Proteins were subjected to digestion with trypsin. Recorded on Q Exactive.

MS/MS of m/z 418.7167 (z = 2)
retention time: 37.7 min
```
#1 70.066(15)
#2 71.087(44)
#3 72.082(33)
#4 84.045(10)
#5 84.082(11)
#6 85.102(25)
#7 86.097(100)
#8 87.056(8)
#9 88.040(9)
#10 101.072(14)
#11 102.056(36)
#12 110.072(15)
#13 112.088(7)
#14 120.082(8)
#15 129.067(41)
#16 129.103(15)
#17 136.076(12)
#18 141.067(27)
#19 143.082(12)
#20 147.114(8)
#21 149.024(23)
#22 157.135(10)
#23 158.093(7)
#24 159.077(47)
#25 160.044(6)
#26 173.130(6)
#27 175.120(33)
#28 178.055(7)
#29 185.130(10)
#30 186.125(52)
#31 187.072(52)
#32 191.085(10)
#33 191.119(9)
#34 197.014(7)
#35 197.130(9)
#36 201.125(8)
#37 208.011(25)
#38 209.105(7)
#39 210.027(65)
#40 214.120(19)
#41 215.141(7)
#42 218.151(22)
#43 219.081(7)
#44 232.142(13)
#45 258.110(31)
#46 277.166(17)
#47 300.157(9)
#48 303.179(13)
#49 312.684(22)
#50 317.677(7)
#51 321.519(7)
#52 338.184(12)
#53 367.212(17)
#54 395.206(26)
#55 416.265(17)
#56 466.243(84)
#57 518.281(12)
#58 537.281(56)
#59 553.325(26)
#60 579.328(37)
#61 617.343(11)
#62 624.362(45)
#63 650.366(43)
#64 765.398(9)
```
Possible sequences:
* AGELAYGR (0.70)
* GELAQYR (0.30)
Explained peaks (first sequence): 84.045 = imm(E-H2O); 86.097 = imm(L/I); 101.072 = a2; 102.056 = imm(E); 112.088 = imm(R-NH3); 129.067 = b2; 136.076 = imm(Y); 158.093 = y1-NH3; 175.120 = y1; 232.142 = y2; 258.110 = b3; 300.157 = int GEL; 395.206 = y3; 466.243 = y4; 579.328 = y5; 765.398 = y7